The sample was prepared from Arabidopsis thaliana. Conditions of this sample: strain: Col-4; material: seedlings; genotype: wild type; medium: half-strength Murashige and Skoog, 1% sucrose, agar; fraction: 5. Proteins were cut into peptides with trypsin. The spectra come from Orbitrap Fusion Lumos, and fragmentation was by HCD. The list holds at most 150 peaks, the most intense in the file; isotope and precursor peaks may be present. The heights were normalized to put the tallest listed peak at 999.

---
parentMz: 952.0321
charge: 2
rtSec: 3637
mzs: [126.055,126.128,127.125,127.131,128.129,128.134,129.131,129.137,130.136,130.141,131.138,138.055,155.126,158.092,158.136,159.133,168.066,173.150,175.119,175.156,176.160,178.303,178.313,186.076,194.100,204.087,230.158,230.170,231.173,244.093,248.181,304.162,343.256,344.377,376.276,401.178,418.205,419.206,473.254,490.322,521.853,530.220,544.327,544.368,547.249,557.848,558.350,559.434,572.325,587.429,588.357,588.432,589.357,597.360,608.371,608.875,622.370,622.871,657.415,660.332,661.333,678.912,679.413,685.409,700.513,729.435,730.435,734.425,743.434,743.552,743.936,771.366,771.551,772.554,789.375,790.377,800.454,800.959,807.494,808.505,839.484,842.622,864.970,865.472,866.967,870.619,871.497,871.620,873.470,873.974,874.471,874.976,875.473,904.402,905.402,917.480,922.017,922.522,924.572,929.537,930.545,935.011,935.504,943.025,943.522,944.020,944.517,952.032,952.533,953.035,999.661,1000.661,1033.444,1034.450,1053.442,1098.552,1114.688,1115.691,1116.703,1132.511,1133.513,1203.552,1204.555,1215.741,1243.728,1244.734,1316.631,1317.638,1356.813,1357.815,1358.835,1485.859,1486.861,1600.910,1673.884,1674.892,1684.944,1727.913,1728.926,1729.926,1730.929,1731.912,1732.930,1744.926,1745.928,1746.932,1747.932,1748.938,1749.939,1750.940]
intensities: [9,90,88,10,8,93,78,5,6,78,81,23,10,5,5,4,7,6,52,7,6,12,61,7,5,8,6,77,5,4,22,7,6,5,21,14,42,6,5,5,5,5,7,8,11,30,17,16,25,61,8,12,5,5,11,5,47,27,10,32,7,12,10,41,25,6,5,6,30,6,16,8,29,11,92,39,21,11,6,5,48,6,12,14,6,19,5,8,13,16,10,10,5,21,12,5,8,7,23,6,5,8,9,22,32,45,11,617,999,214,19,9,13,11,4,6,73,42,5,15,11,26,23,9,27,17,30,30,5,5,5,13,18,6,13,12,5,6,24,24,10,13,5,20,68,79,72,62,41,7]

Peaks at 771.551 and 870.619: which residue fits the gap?
Difference 99.068, in line with valine (V) (residue mass 99.068).

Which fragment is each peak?
175.119 = y1, 304.162 = y2, 418.205 = y3, 547.249 = y4, 660.332 = y5, 789.375 = y6, 904.402 = y7, 1033.444 = y8, 1132.511 = y9, 1203.552 = y10, 1316.631 = y11, 587.429 = b1, 700.513 = b2, 771.551 = b3, 870.619 = b4, 999.661 = b5, 1114.688 = b6, 557.848 = b6 2+, 1243.728 = b7, 622.370 = b7 2+, 1356.813 = b8, 678.912 = b8 2+, 1485.859 = b9, 743.434 = b9 2+, 800.454 = b10 2+, 864.970 = b11 2+, 158.092 = y1-NH3, 401.178 = y3-NH3, 530.220 = y4-NH3, 771.366 = y6-H2O, 734.425 = b9-H2O 2+, 559.434 = a1, 743.552 = a3, 842.622 = a4, 1215.741 = a7, 943.025 = precursor-H2O 2+, 943.522 = precursor-NH3 2+, 952.032 = precursor 2+, 244.093 = internal-EN, 230.170 = tag ion, 126.128 = tag reporter, 127.125 = tag reporter, 127.131 = tag reporter, 128.129 = tag reporter, 128.134 = tag reporter, 129.131 = tag reporter, 129.137 = tag reporter, 130.136 = tag reporter, 130.141 = tag reporter, 131.138 = tag reporter, 231.173 = tag ion iso1, 419.206 = y3 iso1, 558.350 = b6 2+ iso1, 588.432 = b1 iso1, 622.871 = b7 2+ iso1, 661.333 = y5 iso1, 679.413 = b8 2+ iso1, 743.936 = b9 2+ iso1, 772.554 = b3 iso1, 790.377 = y6 iso1, 800.959 = b10 2+ iso1, 865.472 = b11 2+ iso1, 871.620 = b4 iso1, 905.402 = y7 iso1, 944.020 = precursor-NH3 2+ iso1, 944.517 = precursor-NH3 2+ iso2, 952.533 = precursor 2+ iso1, 953.035 = precursor 2+ iso2, 1000.661 = b5 iso1, 1034.450 = y8 iso1, 1115.691 = b6 iso1, 1116.703 = b6 iso2, 1133.513 = y9 iso1, 1204.555 = y10 iso1, 1244.734 = b7 iso1, 1317.638 = y11 iso1, 1357.815 = b8 iso1, 1486.861 = b9 iso1

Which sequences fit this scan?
{"[TMT6plex]-K[TMT6plex]LAVEDEIENER": "confident"}

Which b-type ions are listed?
b1, b2, b3, b4, b5, b6, b7, b8, b9, b10 and b11.

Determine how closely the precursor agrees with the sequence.
Compared with the calculated m/z (952.0305), the error amounts to +1.7 ppm.

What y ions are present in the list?
y1, y2, y3, y4, y5, y6, y7, y8, y9, y10 and y11.